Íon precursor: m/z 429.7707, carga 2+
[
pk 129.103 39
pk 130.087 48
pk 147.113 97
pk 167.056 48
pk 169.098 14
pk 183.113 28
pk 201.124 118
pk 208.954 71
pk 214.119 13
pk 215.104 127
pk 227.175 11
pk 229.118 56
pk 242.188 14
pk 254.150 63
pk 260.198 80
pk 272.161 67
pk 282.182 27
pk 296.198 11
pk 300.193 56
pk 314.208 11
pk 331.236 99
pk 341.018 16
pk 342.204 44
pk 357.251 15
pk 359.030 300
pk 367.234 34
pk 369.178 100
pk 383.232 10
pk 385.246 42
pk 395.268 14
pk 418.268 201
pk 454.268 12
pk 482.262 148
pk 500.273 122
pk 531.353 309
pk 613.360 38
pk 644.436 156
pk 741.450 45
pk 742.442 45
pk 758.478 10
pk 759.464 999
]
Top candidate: VN(+0.98)LLSAIK, probability 99%
Mods: deamidation on N2; Elemental formula: C39H71N9O12; From protein: Tumor necrosis factor (TNF, P01375); Position in protein: 167-174; Organism: Homo sapiens; Observed mass: 857.527 Da; Residues the ladder does not order: none
Peak assignments:
[
pk 129.103 39 y1-H2O
pk 130.087 48 y1-NH3
pk 147.113 97 y1
pk 167.056 48 unknown
pk 169.098 14 unknown
pk 183.113 28 unknown
pk 201.124 118 y4-NH3++
pk 208.954 71 unknown
pk 214.119 13 unknown
pk 215.104 127 b2
pk 227.175 11 internal-LL
pk 229.118 56 internal-N(+0.98)L
pk 242.188 14 y2-H2O
pk 254.150 63 internal-LSA-H2O
pk 260.198 80 y2
pk 272.161 67 internal-LSA
pk 282.182 27 unknown
pk 296.198 11 unknown
pk 300.193 56 a3
pk 314.208 11 y3-NH3
pk 331.236 99 y3
pk 341.018 16 unknown
pk 342.204 44 internal-N(+0.98)LL
pk 357.251 15 unknown
pk 359.030 300 unknown
pk 367.234 34 unknown
pk 369.178 100 unknown
pk 383.232 10 unknown
pk 385.246 42 internal-LLSA
pk 395.268 14 unknown
pk 418.268 201 y4
pk 454.268 12 unknown
pk 482.262 148 unknown
pk 500.273 122 unknown
pk 531.353 309 y5
pk 613.360 38 unknown
pk 644.436 156 y6
pk 741.450 45 y7-H2O
pk 742.442 45 y7-NH3
pk 758.478 10 unknown
pk 759.464 999 y7
]

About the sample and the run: The biological material was derived from Homo sapiens. Digestion was done with trypsin. Fragmentation by HCD.